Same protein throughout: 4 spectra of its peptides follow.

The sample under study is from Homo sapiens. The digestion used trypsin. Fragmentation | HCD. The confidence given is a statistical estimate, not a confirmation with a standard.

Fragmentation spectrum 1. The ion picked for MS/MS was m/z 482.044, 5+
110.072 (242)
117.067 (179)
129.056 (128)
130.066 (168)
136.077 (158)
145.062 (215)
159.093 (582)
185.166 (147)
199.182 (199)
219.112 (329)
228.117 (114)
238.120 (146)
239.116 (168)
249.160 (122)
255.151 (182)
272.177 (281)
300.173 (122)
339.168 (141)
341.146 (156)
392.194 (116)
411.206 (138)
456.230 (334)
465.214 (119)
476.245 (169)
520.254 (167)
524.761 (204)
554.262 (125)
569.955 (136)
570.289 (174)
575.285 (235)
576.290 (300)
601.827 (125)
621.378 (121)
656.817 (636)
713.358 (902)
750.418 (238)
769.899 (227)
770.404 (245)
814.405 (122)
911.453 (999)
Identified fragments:
  576.290 y_4
  713.358 y_5
  814.405 y_6
  911.453 y_7
  456.230 y_7++
  524.761 y_8++
  575.285 y_9++
  656.817 y_10++
  769.899 y_12++
  145.062 b_2
  554.262 b_7
  465.214 b_6-H2O
  117.067 a_2
  239.116 TH internal
  272.177 WL-CO internal
  300.173 WL internal
  339.168 PGSP internal
  110.072 imm(H)
  136.077 imm(Y)
  159.093 imm(W)
  770.404 y_12++ 13C
Sequence: SGPGSPAQWLLYTHPTHSWQR (0.99)

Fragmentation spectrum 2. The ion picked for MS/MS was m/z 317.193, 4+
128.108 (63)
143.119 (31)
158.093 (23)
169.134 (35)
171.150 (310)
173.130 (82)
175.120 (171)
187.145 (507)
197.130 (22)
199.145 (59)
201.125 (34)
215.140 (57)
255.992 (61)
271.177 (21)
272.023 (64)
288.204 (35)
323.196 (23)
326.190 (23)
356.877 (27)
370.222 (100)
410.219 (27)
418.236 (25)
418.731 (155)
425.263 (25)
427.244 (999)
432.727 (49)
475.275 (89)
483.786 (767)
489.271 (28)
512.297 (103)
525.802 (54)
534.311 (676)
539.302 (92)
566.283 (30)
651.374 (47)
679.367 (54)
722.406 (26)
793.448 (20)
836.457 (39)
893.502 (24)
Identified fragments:
  175.120 y_1
  288.204 y_2
  425.263 y_3
  512.297 y_4
  370.222 y_6++
  427.244 y_7++
  483.786 y_8++
  534.311 y_9++
  199.145 b_2
  158.093 y_1-NH3
  271.177 y_2-NH3
  651.374 y_5-NH3
  326.190 y_5-NH3++
  722.406 y_6-NH3
  836.457 y_7-NH3
  418.236 y_7-H2O++
  418.731 y_7-NH3++
  475.275 y_8-NH3++
  525.802 y_9-NH3++
  171.150 a_2
  173.130 VT-CO internal
  187.145 TL-CO internal
  197.130 TL-H2O internal
  201.125 VT internal
  215.140 TL internal
Sequence: VVTLNARSHLR (0.99)

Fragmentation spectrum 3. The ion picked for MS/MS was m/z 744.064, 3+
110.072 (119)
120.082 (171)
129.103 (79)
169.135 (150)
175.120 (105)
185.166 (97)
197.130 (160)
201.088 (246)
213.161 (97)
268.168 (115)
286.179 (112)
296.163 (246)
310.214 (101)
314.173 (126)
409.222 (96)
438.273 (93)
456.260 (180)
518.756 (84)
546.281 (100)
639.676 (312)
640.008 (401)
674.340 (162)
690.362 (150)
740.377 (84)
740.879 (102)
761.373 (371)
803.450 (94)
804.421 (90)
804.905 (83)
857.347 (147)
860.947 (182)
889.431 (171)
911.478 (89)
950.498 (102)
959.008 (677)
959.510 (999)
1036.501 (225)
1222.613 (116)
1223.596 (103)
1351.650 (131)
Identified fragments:
  175.120 y_1
  409.222 y_3
  546.281 y_4
  674.340 y_6
  761.373 y_7
  889.431 y_8
  1036.501 y_9
  518.756 y_9++
  1222.613 y_11
  1351.650 y_12
  740.377 y_13++
  860.947 y_15++
  959.008 y_17++
  639.676 y_17+++
  201.088 b_2
  314.173 b_3
  911.478 b_17++
  950.498 y_17-NH3++
  296.163 b_3-H2O
  286.179 a_3
  169.135 PV-CO internal
  185.166 VL-CO internal
  197.130 PV internal
  213.161 VL internal
  310.214 LPV internal
  438.273 PVLQ internal
  110.072 imm(H)
  120.082 imm(F)
  640.008 y_17+++ 13C
  740.879 y_13++ 13C
  959.510 y_17++ 13C
Sequence: (ac)-ASLPVLQKESVFQSGAHAYR (0.99)

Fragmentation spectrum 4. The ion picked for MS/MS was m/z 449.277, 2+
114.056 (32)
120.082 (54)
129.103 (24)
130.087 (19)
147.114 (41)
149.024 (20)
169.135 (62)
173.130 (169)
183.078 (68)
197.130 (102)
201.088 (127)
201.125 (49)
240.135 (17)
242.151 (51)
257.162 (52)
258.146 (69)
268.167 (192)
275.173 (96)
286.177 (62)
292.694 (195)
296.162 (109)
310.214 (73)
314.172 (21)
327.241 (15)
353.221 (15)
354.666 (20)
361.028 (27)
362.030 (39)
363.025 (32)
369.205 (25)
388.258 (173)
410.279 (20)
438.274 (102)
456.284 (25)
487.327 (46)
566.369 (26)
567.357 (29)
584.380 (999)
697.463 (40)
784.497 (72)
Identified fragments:
  147.114 y_1
  275.173 y_2
  388.258 y_3
  487.327 y_4
  584.380 y_5
  292.694 y_5++
  697.463 y_6
  784.497 y_7
  114.056 b_1
  201.088 b_2
  314.172 b_3
  129.103 y_1-H2O
  130.087 y_1-NH3
  257.162 y_2-H2O
  258.146 y_2-NH3
  567.357 y_5-NH3
  183.078 b_2-H2O
  296.162 b_3-H2O
  286.177 a_3
  169.135 PV-CO internal
  173.130 SL-CO internal
  197.130 PV internal
  201.125 SL internal
  242.151 LQ internal
  310.214 LPV internal
  438.274 PVLQ internal
Sequence: (ac)-ASLPVLQK (0.99)

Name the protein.
Sialidase-2 (NEU2, Q9Y3R4).

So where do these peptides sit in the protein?
ASLPVLQK (2-9), ASLPVLQKESVFQSGAHAYR (2-21), VVTLNARSHLR (231-241), SGPGSPAQWLLYTHPTHSWQR (284-304).

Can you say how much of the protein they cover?
Sequence coverage is 14% (52 of 380 residues).